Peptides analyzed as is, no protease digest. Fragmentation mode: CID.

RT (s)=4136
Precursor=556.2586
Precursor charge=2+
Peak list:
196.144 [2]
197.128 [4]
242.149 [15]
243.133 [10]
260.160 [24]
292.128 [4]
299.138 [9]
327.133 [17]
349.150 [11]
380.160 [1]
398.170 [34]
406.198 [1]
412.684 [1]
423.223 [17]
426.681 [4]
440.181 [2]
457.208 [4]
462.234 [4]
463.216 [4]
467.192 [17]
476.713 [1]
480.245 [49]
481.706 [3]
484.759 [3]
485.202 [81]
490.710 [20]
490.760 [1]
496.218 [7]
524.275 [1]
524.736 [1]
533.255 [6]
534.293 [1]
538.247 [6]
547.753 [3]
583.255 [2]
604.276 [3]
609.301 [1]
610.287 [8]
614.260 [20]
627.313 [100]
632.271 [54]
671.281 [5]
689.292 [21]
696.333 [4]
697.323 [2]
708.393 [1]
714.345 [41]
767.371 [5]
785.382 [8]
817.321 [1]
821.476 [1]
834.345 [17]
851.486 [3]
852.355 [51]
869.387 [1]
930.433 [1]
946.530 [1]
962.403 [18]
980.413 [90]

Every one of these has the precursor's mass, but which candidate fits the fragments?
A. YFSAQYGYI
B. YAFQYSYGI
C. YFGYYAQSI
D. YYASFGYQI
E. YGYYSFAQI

D (YYASFGYQI). Series b and y, matched ions: 3 for A, 1 for B, 1 for C, 13 for D and 3 for E.

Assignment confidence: 99%
Interpreted peaks: 242.149: y2-H2O | 243.133: y2-NH3 | 260.160: y2 | 292.128: int YQ | 299.138: a2 | 327.133: b2 | 349.150: int GYQ | 380.160: b3-H2O | 398.170: b3 | 406.198: y3-NH3 | 423.223: y3 | 457.208: a4 | 462.234: y4-H2O | 463.216: y4-NH3 | 467.192: b4-H2O | 480.245: y4 | 485.202: b4 | 496.218: int FGYQ | 604.276: a5 | 610.287: y5-NH3 | 614.260: b5-H2O | 627.313: y5 | 632.271: b5 | 671.281: b6-H2O | 689.292: b6 | 696.333: y6-H2O | 697.323: y6-NH3 | 714.345: y6 | 767.371: y7-H2O | 785.382: y7 | 834.345: b7-H2O | 852.355: b7 | 930.433: y8-H2O | 962.403: b8-H2O | 980.413: b8